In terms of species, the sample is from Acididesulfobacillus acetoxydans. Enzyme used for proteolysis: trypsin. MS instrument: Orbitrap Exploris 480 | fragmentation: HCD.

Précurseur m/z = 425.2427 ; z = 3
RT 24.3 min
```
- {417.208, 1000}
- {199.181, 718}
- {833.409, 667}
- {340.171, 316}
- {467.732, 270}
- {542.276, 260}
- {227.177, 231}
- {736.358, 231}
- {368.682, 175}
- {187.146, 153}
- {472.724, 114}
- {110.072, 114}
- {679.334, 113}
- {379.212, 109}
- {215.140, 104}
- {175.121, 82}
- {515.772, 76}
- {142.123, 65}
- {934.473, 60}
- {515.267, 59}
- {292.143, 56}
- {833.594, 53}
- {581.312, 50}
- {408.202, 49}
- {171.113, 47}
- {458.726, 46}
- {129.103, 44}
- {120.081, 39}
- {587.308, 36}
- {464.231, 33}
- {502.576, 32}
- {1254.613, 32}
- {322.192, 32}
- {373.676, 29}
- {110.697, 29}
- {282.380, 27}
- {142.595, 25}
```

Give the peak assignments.
y1+ +R = 175.121, y2+ +F = 322.192, y3+ +G = 379.212, y4+ +Y = 542.276, y5+ +H = 679.334, y5++ = 340.171, y6+ +G = 736.358, y6++ = 368.682, y7+ +P = 833.409, y7++ = 417.208, y8++ +T = 467.732, b2+ +II = 227.177, y8-H2O++ = 458.726, y9-H2O++ = 515.267, a2+ = 199.181, internal LT-CO = 187.146, internal LT = 215.140, internal PGH = 292.143, immonium H = 110.072, immonium F = 120.081

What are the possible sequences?
IILTPGHYGFR
ID confidence: 0.99
Other contenders: none

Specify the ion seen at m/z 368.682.
It is y6++ at m/z 368.682: the last 6 residues (GHYGFR), charge 2+.